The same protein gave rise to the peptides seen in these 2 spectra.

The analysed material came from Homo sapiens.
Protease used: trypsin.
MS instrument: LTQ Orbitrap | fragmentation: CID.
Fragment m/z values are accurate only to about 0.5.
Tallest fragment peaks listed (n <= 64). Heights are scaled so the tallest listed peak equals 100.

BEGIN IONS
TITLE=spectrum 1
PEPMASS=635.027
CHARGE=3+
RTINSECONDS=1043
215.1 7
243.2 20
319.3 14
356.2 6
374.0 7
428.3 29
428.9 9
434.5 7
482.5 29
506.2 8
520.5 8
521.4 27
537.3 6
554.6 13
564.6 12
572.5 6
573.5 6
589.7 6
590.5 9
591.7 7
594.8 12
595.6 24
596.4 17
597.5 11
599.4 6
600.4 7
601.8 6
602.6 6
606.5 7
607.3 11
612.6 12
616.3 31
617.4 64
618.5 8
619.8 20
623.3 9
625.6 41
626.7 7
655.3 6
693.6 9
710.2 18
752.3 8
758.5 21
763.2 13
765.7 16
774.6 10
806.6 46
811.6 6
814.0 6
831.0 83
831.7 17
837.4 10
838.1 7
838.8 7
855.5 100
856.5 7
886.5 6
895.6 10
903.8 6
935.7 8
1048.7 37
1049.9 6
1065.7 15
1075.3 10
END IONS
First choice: IELEKPKPIPYIYGSR
Confidence: 0.99
Other candidates: none
Peak annotations:
y7 855.5
y14++ 831.0
b9 1048.7
y7++ 428.3
y4 482.5
y5 or b5-H2O 595.6
y6 758.5
b2 243.2
y12++ 710.2
y13-H2O++ 765.7
y9 1065.7
y3 319.3
y14+++ 554.6
b10-H2O++ 564.6
y7-H2O 837.4
y13++ 774.6
y15++ 895.6
b8 935.7
y7 isotope 856.5
a2 215.1
b7 838.8
b10++ 573.5
b3 356.2
b9 isotope 1049.9
y15-H2O++ 886.5
b11++ 655.3

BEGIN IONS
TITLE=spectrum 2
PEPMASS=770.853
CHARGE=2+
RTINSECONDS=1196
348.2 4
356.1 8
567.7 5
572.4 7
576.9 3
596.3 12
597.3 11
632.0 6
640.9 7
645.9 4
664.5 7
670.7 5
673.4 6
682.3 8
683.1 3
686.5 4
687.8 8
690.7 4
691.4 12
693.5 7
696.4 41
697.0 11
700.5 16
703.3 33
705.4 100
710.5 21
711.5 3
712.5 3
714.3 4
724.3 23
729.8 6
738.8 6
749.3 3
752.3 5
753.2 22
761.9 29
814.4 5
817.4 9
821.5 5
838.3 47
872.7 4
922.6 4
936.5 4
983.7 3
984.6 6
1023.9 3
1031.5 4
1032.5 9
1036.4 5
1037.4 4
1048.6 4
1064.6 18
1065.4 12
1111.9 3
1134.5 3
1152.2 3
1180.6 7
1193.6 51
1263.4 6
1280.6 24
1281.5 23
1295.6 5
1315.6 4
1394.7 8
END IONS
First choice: KPGM(ox)FFNPEESEL
Confidence: 0.95
Other candidates: none
Peak annotations:
b12++ 705.4
b10 1193.6
b7 838.3
b12-H2O++ or a6 696.4
y6 703.3
prec-H2O++ 761.9
b11 1280.6
b6 724.3
b11 isotope 1281.5
b9 1064.6
b9 isotope 1065.4
y7 817.4
y12-H2O 1394.7
b7-NH3 821.5
y11 1315.6
y3 348.2

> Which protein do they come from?
Glucose-6-phosphate 1-dehydrogenase (G6PD, P11413).

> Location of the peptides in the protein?
KPGMFFNPEESEL (408-420), IELEKPKPIPYIYGSR (472-487).

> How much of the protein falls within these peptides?
Sequence coverage: 29/515 residues, 6%.